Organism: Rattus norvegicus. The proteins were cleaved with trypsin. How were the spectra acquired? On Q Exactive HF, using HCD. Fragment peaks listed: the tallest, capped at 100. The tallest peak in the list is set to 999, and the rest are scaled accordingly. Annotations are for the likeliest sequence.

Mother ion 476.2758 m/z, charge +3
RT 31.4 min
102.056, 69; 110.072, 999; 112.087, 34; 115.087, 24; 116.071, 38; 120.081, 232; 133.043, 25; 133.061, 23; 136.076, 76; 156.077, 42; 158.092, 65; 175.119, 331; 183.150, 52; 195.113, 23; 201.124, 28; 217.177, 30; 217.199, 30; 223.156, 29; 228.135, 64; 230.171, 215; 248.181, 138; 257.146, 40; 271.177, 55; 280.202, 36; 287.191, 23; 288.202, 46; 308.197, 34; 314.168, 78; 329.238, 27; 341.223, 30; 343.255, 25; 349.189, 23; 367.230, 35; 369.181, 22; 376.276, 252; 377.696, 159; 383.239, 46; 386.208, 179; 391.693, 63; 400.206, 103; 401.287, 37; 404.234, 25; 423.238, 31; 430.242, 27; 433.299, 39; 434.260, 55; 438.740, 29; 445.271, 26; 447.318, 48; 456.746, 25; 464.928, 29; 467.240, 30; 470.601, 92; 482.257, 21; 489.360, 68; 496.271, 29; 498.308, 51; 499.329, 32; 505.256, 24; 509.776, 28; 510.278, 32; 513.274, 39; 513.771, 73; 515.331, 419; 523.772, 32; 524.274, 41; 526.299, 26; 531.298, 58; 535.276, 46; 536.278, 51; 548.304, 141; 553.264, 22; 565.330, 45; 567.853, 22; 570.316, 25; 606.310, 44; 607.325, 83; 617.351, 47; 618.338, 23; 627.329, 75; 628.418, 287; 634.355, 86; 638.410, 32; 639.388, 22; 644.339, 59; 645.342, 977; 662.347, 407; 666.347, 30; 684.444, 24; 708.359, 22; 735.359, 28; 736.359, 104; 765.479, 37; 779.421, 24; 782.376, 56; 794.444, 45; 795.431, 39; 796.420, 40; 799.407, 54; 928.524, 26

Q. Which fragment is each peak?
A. y1 +R at 175.119, y2 +I at 288.202, y3 +L at 401.287, y4 +N at 515.331, y5 +I at 628.418, y6 +H at 765.479, y6++ at 383.239, b1 +[TMT6plex]-G at 287.191, b2 +F at 434.260, b3 +N at 548.304, b4 +N at 662.347, b5 +H at 799.407, b5++ at 400.206, b6++ +I at 456.746, b7++ +N at 513.771, b8++ +L at 570.316, y1-NH3 at 158.092, y2-NH3 at 271.177, y4-NH3 at 498.308, b4-H2O at 644.339, b5-NH3 at 782.376, b5-NH3++ at 391.693, b7-NH3++ at 505.256, b9-NH3++ at 618.338, a4 at 634.355, precursor-NH3+++ at 470.601, int IN at 228.135, imm. H at 110.072, imm. R-NH3 at 112.087, imm. F at 120.081, intact tag at 230.171

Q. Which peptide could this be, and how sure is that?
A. [TMT6plex]-GFNNHINLIR - very high, 99%